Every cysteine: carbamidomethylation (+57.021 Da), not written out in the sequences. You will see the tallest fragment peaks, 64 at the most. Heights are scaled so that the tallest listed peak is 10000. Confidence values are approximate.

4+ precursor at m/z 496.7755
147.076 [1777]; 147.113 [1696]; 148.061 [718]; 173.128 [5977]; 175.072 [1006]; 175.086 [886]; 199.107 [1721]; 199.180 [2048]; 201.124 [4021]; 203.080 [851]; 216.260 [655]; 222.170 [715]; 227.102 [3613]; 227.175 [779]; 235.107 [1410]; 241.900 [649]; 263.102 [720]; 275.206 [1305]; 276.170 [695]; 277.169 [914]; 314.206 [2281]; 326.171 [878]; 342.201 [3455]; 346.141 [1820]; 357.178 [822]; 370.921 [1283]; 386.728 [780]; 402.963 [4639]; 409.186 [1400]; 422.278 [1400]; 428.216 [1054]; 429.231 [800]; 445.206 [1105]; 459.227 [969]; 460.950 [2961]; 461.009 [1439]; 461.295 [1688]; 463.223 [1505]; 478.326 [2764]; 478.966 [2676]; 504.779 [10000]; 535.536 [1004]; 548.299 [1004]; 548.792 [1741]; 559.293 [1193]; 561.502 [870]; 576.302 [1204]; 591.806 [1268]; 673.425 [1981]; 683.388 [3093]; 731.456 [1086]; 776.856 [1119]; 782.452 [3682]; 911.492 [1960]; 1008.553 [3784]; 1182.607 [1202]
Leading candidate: TVLIDFISSPEVNFFKK [0.99]
Chemical formula: C95H146N20O26
Calculated monoisotopic mass: 1983.0717 Da
Error: +0.6 ppm
Explained intensity: 60%
Bonds covered: 11 of 16
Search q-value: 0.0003
Order not shown by the fragments: T1-V2, I4-I7, N13-F14
Peaks accounted for: 147.076 -> internal-SS-28; 147.113 -> y1; 173.128 -> a2; 175.072 -> internal-SS; 199.107 -> internal-PE-28; 199.180 -> internal-LI-28; 201.124 -> b2; 227.102 -> internal-PE; 227.175 -> internal-LI; 235.107 -> internal-DF-28; 263.102 -> internal-DF; 275.206 -> y2; 276.170 -> internal-FK; 314.206 -> b3; 326.171 -> internal-PEV; 342.201 -> y5^2; 409.186 -> internal-NFF; 422.278 -> y3; 504.779 -> y8^2; 548.299 -> y9^2; 591.806 -> y10^2; 683.388 -> y5; 782.452 -> y6; 911.492 -> y7; 1008.553 -> y8; 1182.607 -> y10

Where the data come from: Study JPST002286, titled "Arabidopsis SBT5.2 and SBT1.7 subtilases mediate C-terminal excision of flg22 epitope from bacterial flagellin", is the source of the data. The study sought Arabidopsis apoplastic proteases that cleave bacterial flagellin at the C-terminus of the flg22 epitope. Proteins secreted into submerged culture medium were separated by native two-dimensional electrophoresis, active gel pieces were found with a fluorescence-quenching substrate and identified by in-gel digestion proteomics. Flagellin digests made with medium from wild-type and subtilase mutant plants were compared, and the leaf apoplast proteome was compared with the submerged culture medium proteome. Conditions of this sample: organism: Arabidopsis thaliana; strain: Columbia; material: native 2D gel piece of submerged culture medium; genotype: wild type; medium: B5 liquid medium with 1% sucrose; extract: in-gel Lys-C/trypsin digest; in-gel activity: highest active spot. The proteins had been digested by trypsin. The mass spectrometer used was Q Exactive, with HCD as the fragmentation method.